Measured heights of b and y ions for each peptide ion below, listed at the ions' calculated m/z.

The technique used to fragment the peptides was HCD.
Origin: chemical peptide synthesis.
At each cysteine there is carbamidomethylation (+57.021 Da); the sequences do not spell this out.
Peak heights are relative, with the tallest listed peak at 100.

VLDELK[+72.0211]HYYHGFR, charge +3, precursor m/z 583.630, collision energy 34
(1292.653, 13) = y9|(1179.569, 27) = y8|(979.453, 100) = y7|
(842.394, 86) = y6|(825.407, 39) = y12 2+|(768.865, 88) = y11 2+|
(711.352, 17) = y10 2+|(679.331, 42) = y5|(590.288, 28) = y8 2+|
(516.268, 35) = y4|(490.230, 53) = y7 2+|(379.209, 35) = y3|
(213.160, 39) = b2|(175.119, 97) = y1

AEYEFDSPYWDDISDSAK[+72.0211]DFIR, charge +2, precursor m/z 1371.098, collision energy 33
(1899.876, 30) = y15|(1453.681, 58) = y12|(1338.654, 53) = y11|
(1223.627, 38) = y10|(1110.543, 83) = y9|(1023.511, 26) = y8|
(908.484, 100) = y7|(493.193, 31) = b4|(435.271, 31) = y3|
(364.150, 37) = b3|(201.087, 39) = b2|(175.119, 59) = y1

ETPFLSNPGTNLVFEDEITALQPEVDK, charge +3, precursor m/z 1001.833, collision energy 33
(1633.796, 9) = y14|(1517.763, 6) = b14|(1370.695, 9) = b13|
(1357.685, 10) = y12|(1271.627, 7) = b12|(1113.615, 16) = y10|
(1000.531, 50) = y9|(899.483, 23) = y8|(828.446, 34) = y7|
(789.378, 16) = b7|(715.362, 16) = y6|(588.303, 30) = b5|
(587.304, 100) = y5|(490.251, 5) = y4|(475.219, 7) = b4|
(361.208, 16) = y3|(262.140, 20) = y2|(231.098, 4) = b2|
(147.113, 12) = y1

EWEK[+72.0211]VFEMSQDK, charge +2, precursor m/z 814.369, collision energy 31
(1312.609, 7) = y10|(1238.540, 1) = b9|(1183.566, 20) = y9|
(983.450, 47) = y8|(884.382, 100) = y7|(744.356, 8) = b5|
(741.316, 14) = b11 2+|(737.313, 28) = y6|(608.271, 38) = y5|
(592.287, 6) = y9 2+|(492.229, 8) = y8 2+|(477.230, 49) = y4|
(446.216, 7) = b6 2+|(445.172, 5) = b3|(390.198, 5) = y3|
(316.129, 28) = b2|(262.140, 26) = y2|(147.113, 58) = y1